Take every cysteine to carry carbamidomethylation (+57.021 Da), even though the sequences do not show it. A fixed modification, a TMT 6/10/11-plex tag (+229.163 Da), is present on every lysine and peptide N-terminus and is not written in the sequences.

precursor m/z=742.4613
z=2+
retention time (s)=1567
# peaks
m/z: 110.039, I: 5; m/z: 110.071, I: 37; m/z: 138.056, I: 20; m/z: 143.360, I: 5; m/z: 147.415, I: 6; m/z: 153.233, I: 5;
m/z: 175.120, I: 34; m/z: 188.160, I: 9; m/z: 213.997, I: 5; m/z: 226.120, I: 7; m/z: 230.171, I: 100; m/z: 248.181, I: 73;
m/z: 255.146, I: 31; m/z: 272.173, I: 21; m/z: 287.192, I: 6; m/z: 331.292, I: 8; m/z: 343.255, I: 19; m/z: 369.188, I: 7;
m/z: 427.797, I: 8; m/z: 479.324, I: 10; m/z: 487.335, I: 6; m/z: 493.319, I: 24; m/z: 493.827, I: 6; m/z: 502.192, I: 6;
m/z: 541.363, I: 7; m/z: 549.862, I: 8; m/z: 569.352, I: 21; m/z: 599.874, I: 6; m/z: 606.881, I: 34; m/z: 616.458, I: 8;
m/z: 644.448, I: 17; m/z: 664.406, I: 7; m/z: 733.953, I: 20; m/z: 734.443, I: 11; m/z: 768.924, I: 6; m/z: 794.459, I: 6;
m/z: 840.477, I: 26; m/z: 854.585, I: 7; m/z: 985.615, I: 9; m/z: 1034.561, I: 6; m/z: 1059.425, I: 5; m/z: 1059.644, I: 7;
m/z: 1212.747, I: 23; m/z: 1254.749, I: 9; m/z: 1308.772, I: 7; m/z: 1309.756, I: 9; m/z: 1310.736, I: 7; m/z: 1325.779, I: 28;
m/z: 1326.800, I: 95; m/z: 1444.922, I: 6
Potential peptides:
1. GKPLMLNPR - secure, 99%
Mods: only the fixed ones | Cleavages seen: 7 of 8 | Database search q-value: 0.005 | Protein's organism: Homo sapiens | Precursor neutral mass: 1482.908 Da | Residues the ladder does not order: P3-L4
Fragment assignments: 175.120 (y1); 230.171 (whole tag); 255.146 (y2-NH3); 272.173 (y2); 287.192 (b1); 369.188 (y3-NH3); 427.797 (b4^2); 493.319 (b5^2); 549.862 (b6^2); 606.881 (b7^2); 616.458 (a2); 644.448 (b2); 733.953 (prec-NH3^2); 840.477 (y7); 854.585 (b4); 985.615 (b5); 1212.747 (b7)

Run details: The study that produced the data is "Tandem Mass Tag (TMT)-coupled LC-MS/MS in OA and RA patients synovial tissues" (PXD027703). The sample analysed here came from Homo sapiens. Sample details: run type: fraction series; material: synovial tissue; mixed groups: rheumatoid arthritis pools and osteoarthritis pools; extract: high pH reversed-phase peptide fraction. The enzyme used for digestion was trypsin. MS instrument: Q Exactive | fragmentation: HCD.